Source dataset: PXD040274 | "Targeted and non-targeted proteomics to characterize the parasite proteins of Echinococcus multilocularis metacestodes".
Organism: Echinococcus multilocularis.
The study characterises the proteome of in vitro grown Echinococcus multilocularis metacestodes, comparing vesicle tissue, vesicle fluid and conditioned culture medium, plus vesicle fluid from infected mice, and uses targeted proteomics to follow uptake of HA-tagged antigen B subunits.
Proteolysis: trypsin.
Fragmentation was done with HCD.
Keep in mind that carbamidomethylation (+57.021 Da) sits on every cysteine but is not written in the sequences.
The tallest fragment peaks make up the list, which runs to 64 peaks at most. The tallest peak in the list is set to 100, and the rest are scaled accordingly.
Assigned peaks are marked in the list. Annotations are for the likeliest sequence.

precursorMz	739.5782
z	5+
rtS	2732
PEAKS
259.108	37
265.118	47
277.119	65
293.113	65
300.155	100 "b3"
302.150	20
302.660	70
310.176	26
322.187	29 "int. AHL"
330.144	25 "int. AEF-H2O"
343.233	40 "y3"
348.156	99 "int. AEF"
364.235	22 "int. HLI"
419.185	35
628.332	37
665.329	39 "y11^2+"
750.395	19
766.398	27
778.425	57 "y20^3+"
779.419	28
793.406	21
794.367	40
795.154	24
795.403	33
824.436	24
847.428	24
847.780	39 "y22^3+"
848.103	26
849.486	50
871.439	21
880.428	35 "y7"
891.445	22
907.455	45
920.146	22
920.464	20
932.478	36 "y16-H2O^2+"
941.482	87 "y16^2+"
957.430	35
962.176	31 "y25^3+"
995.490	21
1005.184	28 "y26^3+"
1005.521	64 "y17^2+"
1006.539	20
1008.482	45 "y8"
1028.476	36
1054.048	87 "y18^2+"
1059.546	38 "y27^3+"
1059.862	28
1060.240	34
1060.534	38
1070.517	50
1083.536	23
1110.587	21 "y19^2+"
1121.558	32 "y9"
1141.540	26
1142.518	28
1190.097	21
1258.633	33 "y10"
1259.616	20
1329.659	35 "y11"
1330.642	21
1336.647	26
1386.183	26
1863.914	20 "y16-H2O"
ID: VAEFAYEEDVAHLIPKPENLVAHIQDQMYVPK (very high)
Chemical formula: C169H257N41O50S
Calculated mass: 3692.8549 Da
Precursor mass error: -0.1 ppm
Bond coverage: 16 of 31
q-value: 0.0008
From protein: Malic enzyme (A0A068Y2R7)
Residues: 531-562
Measured neutral mass: 3692.855 Da
Residues whose order the peaks leave open: V1-E3, F4-A5, E8-V10, A11-H12, P17-V21, D26-Y29, V30-K32